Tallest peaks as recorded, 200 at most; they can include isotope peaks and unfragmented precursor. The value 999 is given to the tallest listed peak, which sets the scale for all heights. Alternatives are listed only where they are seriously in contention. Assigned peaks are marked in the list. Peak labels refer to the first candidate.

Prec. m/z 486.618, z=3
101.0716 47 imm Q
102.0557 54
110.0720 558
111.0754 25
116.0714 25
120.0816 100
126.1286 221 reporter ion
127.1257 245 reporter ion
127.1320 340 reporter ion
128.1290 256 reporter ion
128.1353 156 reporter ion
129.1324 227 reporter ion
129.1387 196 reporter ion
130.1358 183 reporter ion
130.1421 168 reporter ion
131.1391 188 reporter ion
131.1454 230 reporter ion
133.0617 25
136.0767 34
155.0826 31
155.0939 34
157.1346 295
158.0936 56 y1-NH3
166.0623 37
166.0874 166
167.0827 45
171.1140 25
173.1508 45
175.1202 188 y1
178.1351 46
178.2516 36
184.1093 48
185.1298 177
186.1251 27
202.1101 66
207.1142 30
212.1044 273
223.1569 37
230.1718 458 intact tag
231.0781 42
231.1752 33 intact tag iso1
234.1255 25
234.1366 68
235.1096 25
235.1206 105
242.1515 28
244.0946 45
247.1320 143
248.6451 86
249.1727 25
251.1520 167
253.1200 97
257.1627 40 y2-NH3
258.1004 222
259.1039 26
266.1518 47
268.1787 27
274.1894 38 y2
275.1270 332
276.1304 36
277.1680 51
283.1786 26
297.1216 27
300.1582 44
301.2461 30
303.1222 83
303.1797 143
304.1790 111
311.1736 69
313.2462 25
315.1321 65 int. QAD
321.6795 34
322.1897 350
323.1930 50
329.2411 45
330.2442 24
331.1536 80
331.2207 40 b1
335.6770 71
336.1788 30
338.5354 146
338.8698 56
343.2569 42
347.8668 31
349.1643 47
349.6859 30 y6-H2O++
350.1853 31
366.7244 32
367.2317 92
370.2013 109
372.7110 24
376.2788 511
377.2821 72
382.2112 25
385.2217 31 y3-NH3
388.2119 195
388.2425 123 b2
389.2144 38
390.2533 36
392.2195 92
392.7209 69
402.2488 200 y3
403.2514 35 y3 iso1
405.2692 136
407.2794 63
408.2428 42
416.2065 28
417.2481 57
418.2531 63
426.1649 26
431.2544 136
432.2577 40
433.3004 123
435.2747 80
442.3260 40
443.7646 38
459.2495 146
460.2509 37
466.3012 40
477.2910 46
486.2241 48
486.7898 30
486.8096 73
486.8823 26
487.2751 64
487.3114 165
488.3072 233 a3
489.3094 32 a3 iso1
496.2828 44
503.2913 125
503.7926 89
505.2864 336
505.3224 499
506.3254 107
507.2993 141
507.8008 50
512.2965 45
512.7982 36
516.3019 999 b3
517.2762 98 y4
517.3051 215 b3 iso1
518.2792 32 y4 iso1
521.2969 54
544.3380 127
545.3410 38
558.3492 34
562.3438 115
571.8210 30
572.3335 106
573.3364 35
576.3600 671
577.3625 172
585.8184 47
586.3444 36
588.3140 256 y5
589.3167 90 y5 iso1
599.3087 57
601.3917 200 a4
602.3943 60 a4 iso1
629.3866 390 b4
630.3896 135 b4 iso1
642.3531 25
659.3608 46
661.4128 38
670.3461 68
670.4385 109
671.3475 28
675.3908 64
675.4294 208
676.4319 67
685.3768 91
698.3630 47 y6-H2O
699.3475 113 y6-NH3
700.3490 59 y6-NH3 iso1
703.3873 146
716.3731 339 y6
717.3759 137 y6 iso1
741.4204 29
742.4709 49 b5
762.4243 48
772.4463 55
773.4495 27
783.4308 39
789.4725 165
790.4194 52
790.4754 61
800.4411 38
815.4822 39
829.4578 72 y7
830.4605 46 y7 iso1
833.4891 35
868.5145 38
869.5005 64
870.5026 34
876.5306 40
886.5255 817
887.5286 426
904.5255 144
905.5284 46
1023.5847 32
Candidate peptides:
1. [+229.1629]-TGQILQADQVR | 99%
Molecular formula: C59[13C]4H109N18[15N]O20
Bond coverage: 10 of 10
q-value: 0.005
Observed mass: 1456.832 Da
Stretches of unproven order: none

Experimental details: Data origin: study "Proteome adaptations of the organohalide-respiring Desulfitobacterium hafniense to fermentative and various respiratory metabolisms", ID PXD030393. Sample: Desulfitobacterium hafniense DCB-2. Recorded for this sample: strain: DCB-2; material: cells; extract: OFF-Gel peptide fraction; fraction: 07. The peptides result from digestion with trypsin. Instrument = Orbitrap Fusion Lumos; fragmentation = HCD.